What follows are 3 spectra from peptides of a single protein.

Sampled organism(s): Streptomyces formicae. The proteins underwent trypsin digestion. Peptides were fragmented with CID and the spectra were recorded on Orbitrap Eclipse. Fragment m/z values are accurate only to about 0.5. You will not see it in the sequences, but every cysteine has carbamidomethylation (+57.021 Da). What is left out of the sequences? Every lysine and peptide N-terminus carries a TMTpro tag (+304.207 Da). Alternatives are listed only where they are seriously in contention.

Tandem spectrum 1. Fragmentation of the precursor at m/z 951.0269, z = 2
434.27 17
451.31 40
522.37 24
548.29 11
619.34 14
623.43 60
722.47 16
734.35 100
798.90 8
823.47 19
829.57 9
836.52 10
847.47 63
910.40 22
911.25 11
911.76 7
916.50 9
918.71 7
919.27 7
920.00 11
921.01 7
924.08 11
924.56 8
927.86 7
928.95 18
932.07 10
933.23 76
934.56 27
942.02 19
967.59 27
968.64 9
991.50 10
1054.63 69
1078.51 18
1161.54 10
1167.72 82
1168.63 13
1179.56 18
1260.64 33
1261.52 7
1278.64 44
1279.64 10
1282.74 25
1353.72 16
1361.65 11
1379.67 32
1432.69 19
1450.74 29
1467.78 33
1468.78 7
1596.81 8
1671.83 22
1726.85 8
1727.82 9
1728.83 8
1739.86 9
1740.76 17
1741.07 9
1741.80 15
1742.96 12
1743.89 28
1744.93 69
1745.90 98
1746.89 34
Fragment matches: 451.31: y1 | 522.37: y2 | 623.43: y3 | 722.47: y4 | 823.47: y5 | 967.59: y7 | 1054.63: y8 | 1167.72: y9 | 1282.74: y10 | 1353.72: y11 | 1467.78: y12 | 434.27: b1 | 548.29: b2 | 619.34: b3 | 734.35: b4 | 847.47: b5 | 934.56: b6 | 991.50: b7 | 1078.51: b8 | 1179.56: b9 | 1278.64: b10 | 1379.67: b11 | 1450.74: b12 | 829.57: b5-H2O | 916.50: b6-H2O | 1161.54: b9-H2O | 1260.64: b10-H2O | 1361.65: b11-H2O | 1432.69: b12-H2O | 942.02: parent-H2O^2 | 968.64: y7 isotope | 1168.63: y9 isotope | 1261.52: b10-H2O isotope | 1279.64: b10 isotope | 1468.78: y12 isotope
Top candidate: ENADISGSTVTAK
Confidence in the match: 0.99

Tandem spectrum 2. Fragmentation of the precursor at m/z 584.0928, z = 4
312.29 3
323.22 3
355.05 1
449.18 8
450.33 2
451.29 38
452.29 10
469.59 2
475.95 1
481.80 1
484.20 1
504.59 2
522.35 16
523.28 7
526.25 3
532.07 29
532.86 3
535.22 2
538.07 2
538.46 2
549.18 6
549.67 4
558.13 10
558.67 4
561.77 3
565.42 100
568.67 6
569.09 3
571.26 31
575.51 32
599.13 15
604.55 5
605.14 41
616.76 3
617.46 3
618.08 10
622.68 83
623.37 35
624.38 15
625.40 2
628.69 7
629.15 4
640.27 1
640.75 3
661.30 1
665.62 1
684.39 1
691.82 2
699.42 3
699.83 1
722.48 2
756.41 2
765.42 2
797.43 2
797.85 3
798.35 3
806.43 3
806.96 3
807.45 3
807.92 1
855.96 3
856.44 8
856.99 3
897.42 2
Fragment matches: 451.29: y1 | 522.35: y2 | 623.37: y3 | 856.44: b11^2 | 452.29: y1 isotope | 523.28: y2 isotope | 624.38: y3 isotope
Top candidate: KENADISGSTVTAK
Confidence in the match: 0.99

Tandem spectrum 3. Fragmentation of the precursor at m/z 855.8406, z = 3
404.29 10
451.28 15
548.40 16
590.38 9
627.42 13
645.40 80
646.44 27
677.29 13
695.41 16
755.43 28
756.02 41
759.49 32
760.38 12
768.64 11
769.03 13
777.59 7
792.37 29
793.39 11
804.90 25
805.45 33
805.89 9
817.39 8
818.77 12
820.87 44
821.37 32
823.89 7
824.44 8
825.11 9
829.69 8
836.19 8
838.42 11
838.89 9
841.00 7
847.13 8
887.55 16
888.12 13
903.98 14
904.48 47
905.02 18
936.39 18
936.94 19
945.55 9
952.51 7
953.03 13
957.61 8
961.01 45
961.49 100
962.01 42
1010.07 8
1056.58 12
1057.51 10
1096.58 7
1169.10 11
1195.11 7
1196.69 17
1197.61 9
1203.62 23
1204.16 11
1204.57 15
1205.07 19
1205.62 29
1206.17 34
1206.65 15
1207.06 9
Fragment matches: 451.28: y1 | 548.40: y2 | 645.40: y3 | 759.49: y4 | 957.61: y6 | 1056.58: y7 | 887.55: y11^2 | 945.55: y12^2 | 404.29: b1 | 677.29: b4 | 792.37: b5 | 755.43: b9^2 | 805.45: b10^2 | 904.48: b12^2 | 961.49: b13^2 | 1010.07: b14^2 | 627.42: y3-H2O | 646.44: y3 isotope | 760.38: y4 isotope | 793.39: b5 isotope | 1057.51: y7 isotope
Top candidate: VASDDGKLDVVVNPPK
Confidence in the match: 0.99

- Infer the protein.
  Organic hydroperoxide resistance protein (KY5_2484c, A0A291Q7C5).

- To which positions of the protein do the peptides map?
  VASDDGKLDVVVNPPK (24-39), KENADISGSTVTAK (72-85), ENADISGSTVTAK (73-85).

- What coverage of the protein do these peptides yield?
  The peptides include 30 of the 142 residues of the protein (21%).